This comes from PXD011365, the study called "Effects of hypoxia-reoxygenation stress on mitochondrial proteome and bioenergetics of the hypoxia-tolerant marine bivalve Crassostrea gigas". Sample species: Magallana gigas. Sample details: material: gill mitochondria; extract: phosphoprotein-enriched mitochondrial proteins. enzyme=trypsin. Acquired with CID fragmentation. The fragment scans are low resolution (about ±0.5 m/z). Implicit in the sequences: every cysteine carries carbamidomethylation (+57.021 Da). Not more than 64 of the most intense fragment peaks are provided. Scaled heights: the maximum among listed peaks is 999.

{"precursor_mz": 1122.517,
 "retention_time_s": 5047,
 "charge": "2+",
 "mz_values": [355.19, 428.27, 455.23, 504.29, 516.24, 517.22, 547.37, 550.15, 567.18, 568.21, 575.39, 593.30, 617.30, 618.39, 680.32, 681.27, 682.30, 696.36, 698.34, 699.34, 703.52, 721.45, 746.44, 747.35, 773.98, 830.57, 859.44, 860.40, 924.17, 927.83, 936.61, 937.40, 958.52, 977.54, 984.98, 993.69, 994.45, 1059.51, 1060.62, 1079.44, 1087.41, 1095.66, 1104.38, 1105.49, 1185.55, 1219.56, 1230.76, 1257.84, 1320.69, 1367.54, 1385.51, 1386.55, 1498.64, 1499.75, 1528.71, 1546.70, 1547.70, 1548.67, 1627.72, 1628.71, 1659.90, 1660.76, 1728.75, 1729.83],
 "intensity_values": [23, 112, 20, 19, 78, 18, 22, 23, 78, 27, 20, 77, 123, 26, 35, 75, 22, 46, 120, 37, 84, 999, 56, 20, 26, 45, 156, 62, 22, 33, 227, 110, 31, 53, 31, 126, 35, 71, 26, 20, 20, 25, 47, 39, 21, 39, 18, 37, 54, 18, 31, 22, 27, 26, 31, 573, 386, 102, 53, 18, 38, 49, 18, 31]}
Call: EENPDLPETCTVLETPQGSK
Estimated probability: 0.99
PTMs: only the fixed ones
Theoretical neutral mass: 2243.0264 Da
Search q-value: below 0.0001
Order not shown by the fragments: P4-D5, P7-E8, P16-K20
Fragment matches:
516.24	y5
617.30	y6
746.44	y7
859.44	y8
958.52	y9
1059.51	y10
1219.56	y11
1320.69	y12
1546.70	y14
773.98	y14 2+
1659.90	y15
830.57	y15 2+
936.61	y17 2+
993.69	y18 2+
698.34	b6
1185.55	b10
1385.51	b12
1498.64	b13
1627.72	b14
1728.75	b15
1528.71	y14-H2O
355.19	b3-H2O
567.18	b5-H2O
680.32	b6-H2O
681.27	b6-NH3
1367.54	b12-H2O
517.22	y5 iso1
618.39	y6 iso1
682.30	b6-NH3 iso1
699.34	b6 iso1
747.35	y7 iso1
860.40	y8 iso1
1060.62	y10 iso1
1386.55	b12 iso1
1499.75	b13 iso1
1547.70	y14 iso1
1628.71	b14 iso1
1660.76	y15 iso1